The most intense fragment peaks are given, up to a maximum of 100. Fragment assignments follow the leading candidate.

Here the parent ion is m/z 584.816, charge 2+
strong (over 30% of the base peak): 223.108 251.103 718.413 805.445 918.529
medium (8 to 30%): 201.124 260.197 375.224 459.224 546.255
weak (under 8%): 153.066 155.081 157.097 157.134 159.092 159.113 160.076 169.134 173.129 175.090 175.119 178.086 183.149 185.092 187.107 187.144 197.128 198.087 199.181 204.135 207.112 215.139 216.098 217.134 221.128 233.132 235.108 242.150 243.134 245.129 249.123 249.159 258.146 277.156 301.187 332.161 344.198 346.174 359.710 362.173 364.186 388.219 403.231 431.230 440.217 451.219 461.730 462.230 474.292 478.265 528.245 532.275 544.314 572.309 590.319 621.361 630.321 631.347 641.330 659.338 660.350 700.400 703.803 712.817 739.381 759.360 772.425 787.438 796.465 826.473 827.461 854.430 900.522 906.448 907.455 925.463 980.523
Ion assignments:
260.197,y(2)
375.224,y(3)
474.292,y(4)
621.361,y(5)
718.413,y(6)
359.710,y(6)(2+)
805.445,y(7)
918.529,y(8)
251.103,b(2)
364.186,b(3)
451.219,b(4)
700.400,y(6)-H2O
787.438,y(7)-H2O
900.522,y(8)-H2O
346.174,b(3)-H2O
223.108,a(2)
157.097,internal SP-CO
173.129,internal IS-CO
185.092,internal SP
201.124,internal IS
217.134,internal PF-CO
245.129,internal PF
249.159,internal YI-CO
277.156,internal YI
332.161,internal SPF
344.198,internal PFV
362.173,internal FVD
431.230,internal SPFV
459.224,internal PFVD
572.309,internal PFVDL
Best match: SYISPFVDLK
Confidence: secure
Not ruled out: none
Modified residues: none; Molecular formula: C56H85N11O16; Calculated mass: 1167.6176 Da; Backbone bonds with an ion: 7 of 9; Protein match: Uncharacterized protein aq_271 (aq_271, O66628); Position in protein: 131-140; Taxon: Aquifex aeolicus; Measured neutral mass: 1167.617 Da

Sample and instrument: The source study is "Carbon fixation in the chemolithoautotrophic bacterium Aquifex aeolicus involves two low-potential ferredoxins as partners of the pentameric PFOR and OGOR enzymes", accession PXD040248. Sample species: Aquifex aeolicus. Proteolysis was carried out with trypsin. Which instrument and fragmentation? Q Exactive and HCD.